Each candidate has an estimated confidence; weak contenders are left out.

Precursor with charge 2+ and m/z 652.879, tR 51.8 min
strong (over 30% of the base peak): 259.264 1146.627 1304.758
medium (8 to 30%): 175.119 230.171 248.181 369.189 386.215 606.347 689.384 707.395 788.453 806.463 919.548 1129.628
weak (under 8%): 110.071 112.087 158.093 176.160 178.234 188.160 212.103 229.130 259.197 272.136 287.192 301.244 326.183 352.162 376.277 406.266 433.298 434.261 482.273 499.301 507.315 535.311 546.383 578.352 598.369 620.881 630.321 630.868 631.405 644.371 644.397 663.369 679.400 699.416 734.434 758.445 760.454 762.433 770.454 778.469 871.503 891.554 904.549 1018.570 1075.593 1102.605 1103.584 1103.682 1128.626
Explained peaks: 175.119 (y1 +R) | 386.215 (y3 +PN) | 499.301 (y4 +I) | 598.369 (y5 +V) | 699.416 (y6 +T) | 770.454 (y7 +A) | 871.503 (y8 +T) | 1018.570 (y9 +F) | 287.192 (b1 +(tmt)-G) | 434.261 (b2 +F) | 535.311 (b3 +T) | 606.347 (b4 +A) | 707.395 (b5 +T) | 806.463 (b6 +V) | 919.548 (b7 +I) | 158.093 (y1-NH3) | 272.136 (y2-NH3) | 369.189 (y3-NH3) | 482.273 (y4-NH3) | 689.384 (b5-H2O) | 788.453 (b6-H2O) | 259.197 (a1) | 406.266 (a2) | 507.315 (a3) | 578.352 (a4) | 679.400 (a5) | 778.469 (a6) | 891.554 (a7) | 644.371 (precursor-NH3^2) | 1304.758 (precursor) | 112.087 (imm(R-NH3)) | 230.171 (whole tag)
Ranking:
1) (tmt)-GFTATVIPNR - 0.99
Elemental formula: C56[13C]4H98N15[15N]O16; Calculated mass: 1303.7451 Da; Share of listed intensity explained: 53%; Backbone bonds with an ion: 8 of 9; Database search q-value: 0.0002; Protein: DNA-directed RNA polymerase subunit beta (rpoB, P37870); Position in protein: 157-166; Neutral mass: 1303.743 Da; Residues whose order the peaks leave open: P8-N9

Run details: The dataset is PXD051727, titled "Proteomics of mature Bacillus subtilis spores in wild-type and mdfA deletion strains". The analysed material came from Bacillus subtilis PY79. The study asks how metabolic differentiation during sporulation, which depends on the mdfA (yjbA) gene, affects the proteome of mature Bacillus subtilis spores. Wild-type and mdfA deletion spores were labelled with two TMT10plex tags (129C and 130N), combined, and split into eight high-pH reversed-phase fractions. The sample: strain: PY79; material: mature spores; extract: high pH reversed-phase peptide fraction; fraction: 7. Protease: trypsin. Measured on Orbitrap Fusion.